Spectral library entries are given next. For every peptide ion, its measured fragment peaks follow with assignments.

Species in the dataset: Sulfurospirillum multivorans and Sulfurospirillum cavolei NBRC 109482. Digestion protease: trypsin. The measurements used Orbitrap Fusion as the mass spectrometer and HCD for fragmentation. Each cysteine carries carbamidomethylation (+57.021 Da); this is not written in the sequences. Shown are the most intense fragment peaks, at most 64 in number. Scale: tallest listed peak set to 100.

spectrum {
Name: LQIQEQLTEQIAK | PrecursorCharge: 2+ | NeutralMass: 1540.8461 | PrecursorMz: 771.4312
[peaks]
pico 110.071 intens. 6
pico 120.081 intens. 4
pico 129.102 intens. 16 "y1-H2O+"
pico 130.086 intens. 5 "y1-NH3+"
pico 131.118 intens. 23
pico 136.076 intens. 11
pico 143.118 intens. 3
pico 147.113 intens. 11 "y1+"
pico 159.092 intens. 4
pico 173.451 intens. 6
pico 173.455 intens. 3
pico 175.119 intens. 3
pico 197.128 intens. 3
pico 208.097 intens. 3
pico 214.155 intens. 8 "a2+"
pico 218.150 intens. 12 "y2+"
pico 225.123 intens. 18 "b2-NH3+"
pico 234.124 intens. 6
pico 242.150 intens. 100 "b2+"
pico 256.166 intens. 3
pico 258.108 intens. 7 "internal QE"
pico 262.118 intens. 7
pico 331.234 intens. 6 "y3+"
pico 353.182 intens. 6 "internal IQE-H2O"
pico 355.234 intens. 12 "b3+"
pico 359.156 intens. 3 "internal TEQ"
pico 369.140 intens. 4
pico 370.208 intens. 3 "internal QIQ"
pico 371.193 intens. 7 "internal IQE"
pico 386.167 intens. 3 "internal QEQ"
pico 425.182 intens. 13
pico 442.266 intens. 3 "y4-NH3+"
pico 454.230 intens. 3
pico 459.293 intens. 8 "y4+"
pico 466.266 intens. 3 "b4-NH3+"
pico 472.241 intens. 4 "internal EQLT"
pico 482.224 intens. 4
pico 483.293 intens. 3 "b4+"
pico 499.252 intens. 5 "internal QIQE"
pico 530.258 intens. 4
pico 538.267 intens. 3
pico 583.272 intens. 4
pico 585.310 intens. 4 "y10-H2O++"
pico 588.336 intens. 9 "y5+"
pico 612.335 intens. 6 "b5+"
pico 689.384 intens. 21 "y6+"
pico 705.884 intens. 6 "y12-H2O++"
pico 802.468 intens. 16 "y7+"
pico 830.365 intens. 4
pico 842.426 intens. 3
pico 846.426 intens. 4
pico 889.500 intens. 12
pico 890.503 intens. 13
pico 913.502 intens. 5 "y8-NH3+"
pico 930.527 intens. 14 "y8+"
pico 970.484 intens. 3
pico 1003.588 intens. 4
pico 1041.564 intens. 3 "y9-H2O+"
pico 1059.569 intens. 34 "y9+"
pico 1116.671 intens. 3
pico 1169.617 intens. 3 "y10-H2O+"
pico 1170.602 intens. 10 "y10-NH3+"
pico 1187.627 intens. 29 "y10+"
pico 1300.712 intens. 34 "y11+"
}
Estimated confidence: very strong, 99%

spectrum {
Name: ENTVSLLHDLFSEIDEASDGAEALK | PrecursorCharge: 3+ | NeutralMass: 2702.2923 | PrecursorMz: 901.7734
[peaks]
pico 120.081 intens. 43 "imm. F"
pico 129.102 intens. 20 "y1-H2O+"
pico 130.086 intens. 12 "y1-NH3+"
pico 136.076 intens. 36
pico 147.113 intens. 25 "y1+"
pico 173.451 intens. 44
pico 173.456 intens. 10
pico 199.071 intens. 11 "internal SE-H2O"
pico 199.181 intens. 8
pico 201.123 intens. 12 "internal TV"
pico 204.134 intens. 19
pico 217.082 intens. 24 "internal SE"
pico 217.133 intens. 10
pico 226.082 intens. 11 "b2-H2O+"
pico 229.118 intens. 13 "internal DL"
pico 244.093 intens. 15 "b2+"
pico 245.077 intens. 14 "internal DE"
pico 245.129 intens. 9
pico 260.197 intens. 11 "y2+"
pico 288.119 intens. 9 "internal EAS"
pico 317.219 intens. 9
pico 327.130 intens. 22 "b3-H2O+"
pico 331.234 intens. 17 "y3+"
pico 345.140 intens. 16 "b3+"
pico 358.161 intens. 10 "internal EID"
pico 418.266 intens. 17
pico 426.199 intens. 16 "b4-H2O+"
pico 460.277 intens. 11 "y4+"
pico 581.330 intens. 22
pico 588.336 intens. 46 "y6+"
pico 594.210 intens. 11
pico 638.734 intens. 9
pico 652.367 intens. 20
pico 669.840 intens. 8 "b12-H2O++"
pico 679.379 intens. 8
pico 703.363 intens. 28 "y7+"
pico 765.452 intens. 17
pico 790.395 intens. 83 "y8+"
pico 841.287 intens. 10
pico 861.433 intens. 66 "y9+"
pico 895.470 intens. 9
pico 928.516 intens. 23
pico 972.468 intens. 8 "y10-H2O+"
pico 990.475 intens. 39 "y10+"
pico 996.965 intens. 11
pico 999.554 intens. 17
pico 1053.008 intens. 8
pico 1104.570 intens. 18 "b10-H2O+"
pico 1105.502 intens. 100 "y11+"
pico 1122.580 intens. 28 "b10+"
pico 1128.595 intens. 12
pico 1130.549 intens. 8 "y21++"
pico 1175.069 intens. 8
pico 1175.573 intens. 21
pico 1215.627 intens. 29
pico 1218.585 intens. 20 "y12+"
pico 1251.637 intens. 14 "b11-H2O+"
pico 1269.650 intens. 20 "b11+"
pico 1276.463 intens. 14
pico 1320.660 intens. 8
pico 1328.711 intens. 15
pico 1338.668 intens. 12 "b12-H2O+"
pico 1467.716 intens. 14 "b13-H2O+"
pico 1485.725 intens. 16 "b13+"
}
Estimated confidence: very strong, 99%

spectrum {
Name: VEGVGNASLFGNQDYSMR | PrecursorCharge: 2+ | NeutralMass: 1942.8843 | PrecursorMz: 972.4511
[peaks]
pico 110.071 intens. 7
pico 120.081 intens. 6 "imm. F"
pico 129.102 intens. 18 "internal GV-CO"
pico 136.076 intens. 9 "imm. Y"
pico 143.118 intens. 5
pico 147.113 intens. 9
pico 157.097 intens. 4 "internal GV"
pico 165.015 intens. 5
pico 173.449 intens. 5
pico 173.454 intens. 16
pico 175.119 intens. 14 "y1+"
pico 201.123 intens. 17 "a2+"
pico 229.118 intens. 26 "b2+"
pico 239.114 intens. 6
pico 240.134 intens. 5
pico 243.109 intens. 6 "internal NQ"
pico 268.129 intens. 5 "b3-H2O+"
pico 270.108 intens. 7
pico 286.140 intens. 45 "b3+"
pico 288.119 intens. 5
pico 303.203 intens. 5
pico 306.159 intens. 6 "y2+"
pico 343.161 intens. 6 "internal EGVG"
pico 357.213 intens. 21 "a4+"
pico 382.172 intens. 5
pico 385.208 intens. 8 "b4+"
pico 385.256 intens. 5
pico 393.191 intens. 17 "y3+"
pico 399.198 intens. 7
pico 440.178 intens. 6
pico 463.234 intens. 5
pico 510.231 intens. 7
pico 511.216 intens. 5
pico 511.251 intens. 7
pico 528.242 intens. 6
pico 539.246 intens. 12 "b6-NH3+"
pico 556.255 intens. 26 "y4+"
pico 564.278 intens. 7
pico 582.289 intens. 10
pico 593.293 intens. 7
pico 610.283 intens. 8 "b7-NH3+"
pico 627.310 intens. 7 "b7+"
pico 671.282 intens. 13 "y5+"
pico 679.305 intens. 7
pico 701.885 intens. 5
pico 799.341 intens. 11 "y6+"
pico 809.418 intens. 5 "b9-H2O+"
pico 857.940 intens. 8
pico 880.436 intens. 6
pico 913.384 intens. 15 "y7+"
pico 953.377 intens. 5 "y8-NH3+"
pico 962.994 intens. 13
pico 963.445 intens. 7 "p-H2O++"
pico 970.406 intens. 89 "y8+"
pico 1075.601 intens. 5
pico 1117.474 intens. 100 "y9+"
pico 1230.558 intens. 43 "y10+"
pico 1292.104 intens. 5
pico 1297.674 intens. 5
pico 1317.590 intens. 72 "y11+"
pico 1388.627 intens. 31
pico 1502.670 intens. 13 "y13+"
pico 1542.667 intens. 4 "y14-NH3+"
pico 1559.691 intens. 39 "y14+"
}
Estimated confidence: very strong, 99%

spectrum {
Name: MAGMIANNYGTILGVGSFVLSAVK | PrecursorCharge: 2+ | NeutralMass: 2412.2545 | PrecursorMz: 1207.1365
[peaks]
pico 147.113 intens. 8 "y1+"
pico 173.451 intens. 13
pico 173.456 intens. 5
pico 203.085 intens. 7 "b2+"
pico 246.181 intens. 9 "y2+"
pico 260.106 intens. 52 "b3+"
pico 302.153 intens. 7 "internal GMI"
pico 315.149 intens. 32
pico 317.218 intens. 11 "y3+"
pico 331.143 intens. 5
pico 345.196 intens. 7
pico 363.152 intens. 23 "a4+"
pico 373.190 intens. 21 "internal AGMI"
pico 386.186 intens. 6
pico 391.147 intens. 40 "b4+"
pico 404.250 intens. 35 "y4+"
pico 411.206 intens. 7
pico 428.233 intens. 11
pico 444.228 intens. 16
pico 462.184 intens. 9
pico 463.194 intens. 4 "internal ANNY"
pico 476.236 intens. 16 "a5+"
pico 482.243 intens. 4
pico 499.270 intens. 8
pico 504.231 intens. 19 "b5+"
pico 517.335 intens. 30 "y5+"
pico 530.247 intens. 4
pico 531.257 intens. 6
pico 547.272 intens. 5 "a6+"
pico 559.200 intens. 6
pico 575.269 intens. 9 "b6+"
pico 616.404 intens. 15 "y6+"
pico 644.290 intens. 6
pico 655.288 intens. 5
pico 660.373 intens. 4
pico 672.285 intens. 9 "b7-NH3+"
pico 689.311 intens. 7 "b7+"
pico 699.310 intens. 5
pico 758.332 intens. 5
pico 763.472 intens. 8 "y7+"
pico 786.328 intens. 18 "b8-NH3+"
pico 800.433 intens. 5
pico 803.355 intens. 9 "b8+"
pico 830.402 intens. 4
pico 850.505 intens. 9 "y8+"
pico 907.526 intens. 76 "y9+"
pico 913.517 intens. 4
pico 949.391 intens. 17 "b9-NH3+"
pico 966.418 intens. 13 "b9+"
pico 1006.594 intens. 17 "y10+"
pico 1063.615 intens. 100 "y11+"
pico 1089.446 intens. 5
pico 1107.467 intens. 5 "b11-NH3+"
pico 1176.699 intens. 75 "y12+"
pico 1202.531 intens. 7
pico 1219.560 intens. 4 "b12-H2O+"
pico 1220.552 intens. 5 "b12-NH3+"
pico 1289.784 intens. 27 "y13+"
pico 1390.831 intens. 13 "y14+"
pico 1447.853 intens. 56 "y15+"
pico 1610.917 intens. 19 "y16+"
pico 1724.960 intens. 11 "y17+"
pico 1839.000 intens. 10 "y18+"
pico 1910.037 intens. 11 "y19+"
}
Estimated confidence: very strong, 99%

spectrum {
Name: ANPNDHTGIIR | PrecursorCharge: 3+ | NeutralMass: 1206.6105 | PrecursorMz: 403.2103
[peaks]
pico 129.102 intens. 12
pico 141.066 intens. 100
pico 152.035 intens. 19
pico 158.093 intens. 26 "a2+"
pico 167.082 intens. 16
pico 169.061 intens. 83 "b2-NH3+"
pico 171.077 intens. 7
pico 175.119 intens. 54 "y1+"
pico 184.108 intens. 12 "internal NP-CO"
pico 186.088 intens. 60 "b2+"
pico 195.077 intens. 15
pico 212.103 intens. 26 "internal NP"
pico 218.601 intens. 7
pico 225.099 intens. 7 "internal DH-CO"
pico 239.114 intens. 6 "internal HT"
pico 253.093 intens. 13 "internal DH"
pico 258.596 intens. 6
pico 271.177 intens. 13 "y2-NH3+"
pico 288.203 intens. 26 "y2+"
pico 327.130 intens. 29 "internal PND"
pico 335.514 intens. 14
pico 339.706 intens. 31 "y6-H2O++"
pico 341.518 intens. 9 "y9+++"
pico 348.712 intens. 26 "y6++"
pico 349.126 intens. 7
pico 362.178 intens. 18
pico 367.137 intens. 7 "internal NDH"
pico 368.181 intens. 9
pico 379.701 intens. 5
pico 388.215 intens. 5
pico 388.706 intens. 6
pico 395.132 intens. 5
pico 397.220 intens. 14 "y7-H2O++"
pico 401.288 intens. 13 "y3+"
pico 406.225 intens. 13 "y7++"
pico 411.218 intens. 7
pico 419.168 intens. 8
pico 436.195 intens. 12
pico 436.723 intens. 5
pico 437.213 intens. 7
pico 445.237 intens. 6
pico 445.727 intens. 11
pico 454.242 intens. 24 "y8-H2O++"
pico 454.734 intens. 9 "y8-NH3++"
pico 458.310 intens. 84 "y4+"
pico 463.247 intens. 41 "y8++"
pico 464.190 intens. 12 "internal PNDH"
pico 468.239 intens. 9
pico 468.729 intens. 8
pico 494.254 intens. 10
pico 502.768 intens. 23 "y9-H2O++"
pico 511.774 intens. 63 "y9++"
pico 541.347 intens. 8 "y5-H2O+"
pico 559.358 intens. 96 "y5+"
pico 569.342 intens. 5
pico 678.406 intens. 10 "y6-H2O+"
pico 691.347 intens. 7
pico 696.417 intens. 69 "y6+"
pico 735.344 intens. 6
pico 811.445 intens. 41 "y7+"
pico 908.461 intens. 7 "y8-NH3+"
pico 925.488 intens. 36 "y8+"
pico 935.473 intens. 6
pico 936.456 intens. 16
}
Estimated confidence: very strong, 99%

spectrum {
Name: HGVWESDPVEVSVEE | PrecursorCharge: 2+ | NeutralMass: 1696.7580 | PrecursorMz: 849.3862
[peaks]
pico 116.071 intens. 6
pico 129.102 intens. 10
pico 136.076 intens. 9
pico 147.113 intens. 9
pico 148.061 intens. 7 "y1+"
pico 159.113 intens. 16 "internal VS-CO"
pico 173.455 intens. 6
pico 187.108 intens. 20 "internal VS"
pico 201.123 intens. 12 "internal VE-CO"
pico 211.108 intens. 7 "internal VE-H2O"
pico 229.118 intens. 24 "internal VE"
pico 233.129 intens. 21
pico 241.082 intens. 23
pico 248.161 intens. 9
pico 259.092 intens. 93 "y2-H2O+"
pico 261.123 intens. 19
pico 277.103 intens. 35 "y2+"
pico 280.129 intens. 22
pico 294.156 intens. 9 "b3+"
pico 298.140 intens. 17 "internal EVS-H2O"
pico 316.150 intens. 15 "internal EVS"
pico 326.171 intens. 20 "internal PVE"
pico 332.161 intens. 20
pico 376.172 intens. 7 "y3+"
pico 403.198 intens. 6
pico 454.699 intens. 36 "b8++"
pico 463.204 intens. 9 "y4+"
pico 480.236 intens. 7 "b4+"
pico 490.235 intens. 6
pico 494.261 intens. 7
pico 504.233 intens. 17 "b9++"
pico 568.755 intens. 25 "b10++"
pico 593.294 intens. 5
pico 609.278 intens. 16 "b5+"
pico 618.289 intens. 8 "b11++"
pico 652.800 intens. 11 "b12-H2O++"
pico 677.355 intens. 6
pico 696.311 intens. 10 "b6+"
pico 745.880 intens. 6
pico 746.379 intens. 7
pico 753.890 intens. 12
pico 754.391 intens. 40
pico 754.892 intens. 63
pico 777.427 intens. 5
pico 793.327 intens. 13 "b7-H2O+"
pico 811.338 intens. 100 "b7+"
pico 847.461 intens. 9
pico 908.391 intens. 9 "b8+"
pico 976.524 intens. 8
pico 1007.459 intens. 68 "b9+"
pico 1104.580 intens. 9
pico 1136.502 intens. 67 "b10+"
pico 1174.617 intens. 6
pico 1175.618 intens. 13
pico 1176.620 intens. 16
pico 1207.577 intens. 6 "a11+"
pico 1235.571 intens. 38 "b11+"
pico 1246.655 intens. 10
pico 1247.658 intens. 16
pico 1304.592 intens. 35 "b12-H2O+"
pico 1322.604 intens. 14 "b12+"
pico 1403.660 intens. 8 "b13-H2O+"
pico 1421.670 intens. 10 "b13+"
pico 1508.778 intens. 6
}
Estimated confidence: very strong, 99%